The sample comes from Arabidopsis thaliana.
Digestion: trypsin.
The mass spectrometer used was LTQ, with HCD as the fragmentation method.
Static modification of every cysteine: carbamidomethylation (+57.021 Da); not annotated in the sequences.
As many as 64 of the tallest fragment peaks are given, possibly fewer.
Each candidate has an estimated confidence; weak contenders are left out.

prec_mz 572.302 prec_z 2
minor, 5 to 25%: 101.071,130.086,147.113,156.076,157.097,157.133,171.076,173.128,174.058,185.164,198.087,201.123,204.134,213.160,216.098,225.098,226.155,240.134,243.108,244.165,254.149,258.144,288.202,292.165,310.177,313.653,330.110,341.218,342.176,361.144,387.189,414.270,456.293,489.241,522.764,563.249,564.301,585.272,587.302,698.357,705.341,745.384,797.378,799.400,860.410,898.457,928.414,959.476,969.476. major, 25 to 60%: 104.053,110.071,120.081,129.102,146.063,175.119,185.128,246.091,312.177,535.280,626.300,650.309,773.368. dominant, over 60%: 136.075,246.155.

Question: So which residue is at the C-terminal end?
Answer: Residue: arginine (R).

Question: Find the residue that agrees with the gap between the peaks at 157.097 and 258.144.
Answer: The gap amounts to 101.047; the matching residue is threonine (T) at residue mass 101.048.

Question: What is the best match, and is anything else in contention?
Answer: VGTLFHQDAR [very high, 99%]

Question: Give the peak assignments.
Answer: 101.071 is immonium Q | 110.071 is immonium H | 120.081 is immonium F | 129.102 is a2 | 157.097 is b2 | 175.119 is y1 | 240.134 is b3-H2O | 246.155 is y2 | 258.144 is b3 | 313.653 is y5^2+ | 387.189 is y6^2+ | 489.241 is y4 | 522.764 is y9^2+ | 626.300 is y5 | 773.368 is y6 | 969.476 is b9

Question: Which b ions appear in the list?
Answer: b2, b3 and b9.

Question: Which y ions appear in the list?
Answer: y1, y2, y4, y5, y6 and y9.

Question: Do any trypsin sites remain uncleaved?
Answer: No missed sites.